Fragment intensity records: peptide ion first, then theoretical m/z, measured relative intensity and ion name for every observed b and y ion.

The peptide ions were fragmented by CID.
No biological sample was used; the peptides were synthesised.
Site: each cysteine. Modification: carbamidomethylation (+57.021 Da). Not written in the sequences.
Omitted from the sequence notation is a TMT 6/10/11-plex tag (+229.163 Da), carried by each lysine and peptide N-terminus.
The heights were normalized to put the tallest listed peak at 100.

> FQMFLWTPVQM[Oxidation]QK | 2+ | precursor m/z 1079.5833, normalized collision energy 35
376.276;6 (y1)
377.239;9 (b1)
504.334;8 (y2)
505.297;22 (b2)
636.338;21 (b3)
651.370;3 (y3)
779.428;8 (y4)
783.406;58 (b4)
896.490;100 (b5)
975.549;67 (y6)
1082.569;23 (b6)
1183.617;78 (b7)
1262.677;39 (y8)
1375.760;18 (y9)
1379.738;10 (b9)
1507.797;5 (b10)
1522.829;11 (y10)
1653.869;3 (y11)
1654.832;4 (b11)
1781.928;5 (y12)
1782.891;4 (b12)

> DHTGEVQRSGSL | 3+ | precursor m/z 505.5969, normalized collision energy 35
219.134;5 (y2)
241.632;10 (b2++)
260.148;6 (y5++)
292.156;21 (b3++)
320.666;13 (b4++)
324.177;2 (y6++)
345.197;11 (b1)
363.187;7 (y4)
373.711;10 (y7++)
385.188;100 (b5++)
434.722;44 (b6++)
438.233;3 (y8++)
466.743;5 (y9++)
482.256;56 (b2)
498.751;11 (b7++)
517.267;8 (y10++)
519.289;25 (y5)
576.802;21 (b8++)
583.304;4 (b3)
585.797;3 (y11++)
620.318;6 (b9++)
640.325;8 (b4)
647.347;66 (y6)
648.828;36 (b10++)
692.344;46 (b11++)
746.416;39 (y7)
769.368;9 (b5)
868.436;3 (b6)
875.458;15 (y8)
932.480;18 (y9)
1033.527;3 (y10)

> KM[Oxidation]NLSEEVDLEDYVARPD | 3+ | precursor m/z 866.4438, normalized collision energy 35
458.236;12 (y4)
481.299;6 (b4++)
524.815;6 (b5++)
557.304;29 (y5)
587.428;12 (b1)
589.336;12 (b6++)
646.312;12 (y11++)
653.857;35 (b7++)
703.392;35 (b8++)
720.367;71 (y6)
734.464;12 (b2)
760.905;100 (b9++)
817.447;24 (b10++)
835.394;53 (y7)
848.506;18 (b3)
881.969;18 (b11++)
939.482;71 (b12++)
964.437;29 (y8)
1021.014;18 (b13++)
1070.548;18 (b14++)
1077.521;47 (y9)
1106.066;18 (b15++)
1184.117;35 (b16++)
1192.548;29 (y10)
1291.616;12 (y11)
1420.659;6 (y12)

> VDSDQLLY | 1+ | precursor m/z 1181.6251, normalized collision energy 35
444.266;20 (b2)
531.298;5 (b3)
646.325;93 (b4)
774.383;72 (b5)
887.467;100 (b6)
1000.551;45 (b7)

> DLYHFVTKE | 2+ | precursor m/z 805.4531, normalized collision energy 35
345.197;73 (b1)
458.281;49 (b2)
495.285;4 (y6++)
502.774;2 (b6++)
505.318;17 (y2)
576.816;2 (y7++)
606.366;47 (y3)
621.345;51 (b3)
633.358;5 (y8++)
705.434;51 (y4)
731.927;100 (b8++)
758.403;40 (b4)
852.503;60 (y5)
905.472;34 (b5)
989.562;64 (y6)
1004.540;25 (b6)
1105.588;4 (b7)
1152.625;31 (y7)
1265.709;27 (y8)

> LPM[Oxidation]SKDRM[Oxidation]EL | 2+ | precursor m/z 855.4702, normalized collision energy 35
343.254;67 (b1)
408.180;1 (y3)
440.307;3 (b2)
518.787;1 (y6++)
562.303;2 (y7++)
564.281;81 (y4)
573.833;6 (b6++)
587.342;4 (b3)
651.884;60 (b7++)
674.374;3 (b4)
679.308;8 (y5)
684.347;55 (y9++)
725.402;7 (b8++)
789.923;68 (b9++)
1031.632;5 (b5)
1036.566;3 (y6)
1123.598;6 (y7)
1146.659;100 (b6)
1302.760;4 (b7)
1367.686;52 (y9)

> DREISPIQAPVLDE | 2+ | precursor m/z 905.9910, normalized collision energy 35
345.197;3 (b1)
376.171;2 (y3)
501.298;2 (b2)
520.801;1 (b7++)
572.293;13 (y5)
584.830;19 (b8++)
620.348;22 (b9++)
630.341;3 (b3)
643.330;6 (y6)
668.875;14 (b10++)
718.409;36 (b11++)
743.425;7 (b4)
771.388;2 (y7)
774.951;24 (b12++)
830.457;8 (b5)
832.464;100 (b13++)
884.472;6 (y8)
981.525;3 (y9)
1040.594;10 (b7)
1068.557;2 (y10)
1168.652;14 (b8)
1239.689;27 (b9)
1435.811;2 (b11)
1466.785;3 (y13)